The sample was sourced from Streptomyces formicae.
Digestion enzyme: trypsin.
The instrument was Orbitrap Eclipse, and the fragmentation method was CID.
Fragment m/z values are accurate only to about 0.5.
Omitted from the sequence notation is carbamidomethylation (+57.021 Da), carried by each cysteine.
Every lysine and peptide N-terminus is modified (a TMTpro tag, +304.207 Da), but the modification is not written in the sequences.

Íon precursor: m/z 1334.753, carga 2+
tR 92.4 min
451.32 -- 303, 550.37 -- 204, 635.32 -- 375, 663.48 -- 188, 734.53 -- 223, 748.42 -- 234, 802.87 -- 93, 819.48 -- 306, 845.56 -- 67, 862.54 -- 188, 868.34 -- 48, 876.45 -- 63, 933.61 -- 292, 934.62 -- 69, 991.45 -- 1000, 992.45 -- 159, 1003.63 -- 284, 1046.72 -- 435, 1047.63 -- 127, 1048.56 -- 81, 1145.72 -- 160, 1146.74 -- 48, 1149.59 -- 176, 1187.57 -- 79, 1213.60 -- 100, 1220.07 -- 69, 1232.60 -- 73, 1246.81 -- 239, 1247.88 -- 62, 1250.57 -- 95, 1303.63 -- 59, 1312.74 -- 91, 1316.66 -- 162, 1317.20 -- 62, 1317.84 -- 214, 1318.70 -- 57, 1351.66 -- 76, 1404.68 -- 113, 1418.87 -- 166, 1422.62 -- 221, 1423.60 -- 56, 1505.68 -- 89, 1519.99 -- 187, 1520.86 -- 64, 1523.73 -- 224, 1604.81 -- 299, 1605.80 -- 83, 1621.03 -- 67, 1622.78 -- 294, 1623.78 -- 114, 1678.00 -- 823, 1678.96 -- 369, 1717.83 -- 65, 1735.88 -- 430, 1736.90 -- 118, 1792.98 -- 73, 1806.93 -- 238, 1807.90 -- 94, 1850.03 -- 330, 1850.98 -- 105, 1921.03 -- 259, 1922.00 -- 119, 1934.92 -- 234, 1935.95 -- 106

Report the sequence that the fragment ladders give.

Precursor: m/z 1334.753; charge: 2+; neutral mass: 2667.491 Da.

Starting from water plus a proton (19.018), the y series reads from the C-terminus:
y1 451.32: +432.30 = K(+304.21)
y2 550.37: +99.05 = V
y3 663.48: +113.11 = L/I
y4 734.53: +71.05 = A
y5 862.54: +128.01 = Q
y6 933.61: +71.07 = A
y7 1046.72: +113.11 = L/I
y8 1145.72: +99.00 = V
y9 1246.81: +101.09 = T
y10 1317.84: +71.03 = A
y11 1418.87: +101.03 = T
y12 1519.99: +101.12 = T
y13 1621.03: +101.04 = T
y14 1678.00: +56.97 = G
y15 1792.98: +114.98 = D
y16 1850.03: +57.05 = G
y17 1921.03: +71.00 = A
MH+ exceeds the last y ion by 747.47, corresponding to an unresolved gap

b ladder from the N-terminus, baseline proton = 1.007:
b ion 635.32: +634.31 = an unresolved gap
b ion 748.42: +113.10 = L/I
b ion 819.48: +71.06 = A
b ion 876.45: +56.97 = G
b ion 991.45: +115.00 = D
b ion 1048.56: +57.11 = G
b ion 1149.59: +101.03 = T
b ion 1250.57: +100.98 = T
b ion 1351.66: +101.09 = T
b ion 1422.62: +70.96 = A
b ion 1523.73: +101.11 = T
b ion 1622.78: +99.05 = V
b ion 1735.88: +113.10 = L/I
b ion 1806.93: +71.05 = A
b ion 1934.92: +127.99 = Q

Result: <634.31>LAGDGTTTATVLAQALVK, incomplete where a mass is shown. Each L may be isoleucine.

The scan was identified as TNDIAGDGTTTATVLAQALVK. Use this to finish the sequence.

Gap 634.31 -> (tmtpro)-TND (634.325)
The whole peptide comes to 2667.494 Da, against 2667.491 measured.

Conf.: 99%
Peaks accounted for: 451.32 -> y(1), 550.37 -> y(2), 635.32 -> b(3), 663.48 -> y(3), 734.53 -> y(4), 748.42 -> b(4), 819.48 -> b(5), 845.56 -> y(5)-17, 862.54 -> y(5), 876.45 -> b(6), 933.61 -> y(6), 934.62 -> y(6) M+1, 991.45 -> b(7), 992.45 -> b(7) M+1, 1046.72 -> y(7), 1047.63 -> y(7) M+1, 1048.56 -> b(8), 1145.72 -> y(8), 1146.74 -> y(8) M+1, 1149.59 -> b(9), 1232.60 -> b(10)-18, 1246.81 -> y(9), 1247.88 -> y(9) M+1, 1250.57 -> b(10), 1317.84 -> y(10), 1318.70 -> y(10) M+1, 1351.66 -> b(11), 1404.68 -> b(12)-18, 1418.87 -> y(11), 1422.62 -> b(12), 1423.60 -> b(12) M+1, 1505.68 -> b(13)-18, 1519.99 -> y(12), 1520.86 -> y(12) M+1, 1523.73 -> b(13), 1604.81 -> b(14)-18, 1621.03 -> y(13), 1622.78 -> b(14), 1623.78 -> b(14) M+1, 1678.00 -> y(14), 1678.96 -> y(14) M+1, 1717.83 -> b(15)-18, 1735.88 -> b(15), 1736.90 -> b(15) M+1, 1792.98 -> y(15), 1806.93 -> b(16), 1807.90 -> b(16) M+1, 1850.03 -> y(16), 1850.98 -> y(16) M+1, 1921.03 -> y(17), 1922.00 -> y(17) M+1, 1934.92 -> b(17), 1935.95 -> b(17) M+1